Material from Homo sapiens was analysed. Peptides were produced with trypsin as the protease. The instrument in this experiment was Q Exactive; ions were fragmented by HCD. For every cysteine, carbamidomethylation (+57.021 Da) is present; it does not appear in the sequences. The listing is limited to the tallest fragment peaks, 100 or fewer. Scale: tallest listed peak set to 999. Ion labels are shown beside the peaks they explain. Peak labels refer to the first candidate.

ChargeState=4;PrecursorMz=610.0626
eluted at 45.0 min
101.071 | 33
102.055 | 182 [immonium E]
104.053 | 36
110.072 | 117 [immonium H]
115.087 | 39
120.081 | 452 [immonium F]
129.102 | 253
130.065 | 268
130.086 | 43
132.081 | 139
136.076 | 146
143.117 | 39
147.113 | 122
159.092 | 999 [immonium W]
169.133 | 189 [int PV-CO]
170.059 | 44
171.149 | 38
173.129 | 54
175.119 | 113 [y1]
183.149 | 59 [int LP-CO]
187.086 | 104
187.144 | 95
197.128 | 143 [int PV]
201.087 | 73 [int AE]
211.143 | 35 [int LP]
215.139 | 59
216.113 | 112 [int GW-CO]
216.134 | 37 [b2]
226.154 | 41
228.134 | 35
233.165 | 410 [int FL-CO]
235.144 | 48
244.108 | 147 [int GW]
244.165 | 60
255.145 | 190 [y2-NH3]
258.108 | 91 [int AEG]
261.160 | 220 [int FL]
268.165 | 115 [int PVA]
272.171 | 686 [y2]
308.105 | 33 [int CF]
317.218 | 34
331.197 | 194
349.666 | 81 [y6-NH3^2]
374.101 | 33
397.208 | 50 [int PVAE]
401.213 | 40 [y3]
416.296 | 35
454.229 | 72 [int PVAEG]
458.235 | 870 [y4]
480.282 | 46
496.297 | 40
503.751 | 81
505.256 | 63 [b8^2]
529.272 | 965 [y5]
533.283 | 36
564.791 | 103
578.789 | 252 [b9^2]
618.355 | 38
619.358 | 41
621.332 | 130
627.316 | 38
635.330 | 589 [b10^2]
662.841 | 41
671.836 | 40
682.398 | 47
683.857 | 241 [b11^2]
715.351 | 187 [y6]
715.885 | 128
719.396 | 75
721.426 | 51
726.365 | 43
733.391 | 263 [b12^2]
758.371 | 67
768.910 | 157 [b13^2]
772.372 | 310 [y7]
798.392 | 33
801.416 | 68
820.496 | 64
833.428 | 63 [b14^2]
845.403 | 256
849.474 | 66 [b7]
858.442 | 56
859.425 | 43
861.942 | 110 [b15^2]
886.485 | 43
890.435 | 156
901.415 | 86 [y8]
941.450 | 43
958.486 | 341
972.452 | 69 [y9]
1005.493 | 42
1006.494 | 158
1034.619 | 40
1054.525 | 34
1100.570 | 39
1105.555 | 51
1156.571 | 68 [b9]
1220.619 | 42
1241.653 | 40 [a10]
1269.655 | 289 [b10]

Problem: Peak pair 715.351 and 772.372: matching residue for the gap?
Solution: Measured gap 57.021 versus residue mass 57.021: a match to glycine (G).

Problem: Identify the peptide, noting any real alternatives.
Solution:
1. SKLHFVHCFLPVAEGWAGEPR	secure, 99%

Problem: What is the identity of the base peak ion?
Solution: m/z 159.092 = immonium W; the immonium ion of tryptophan.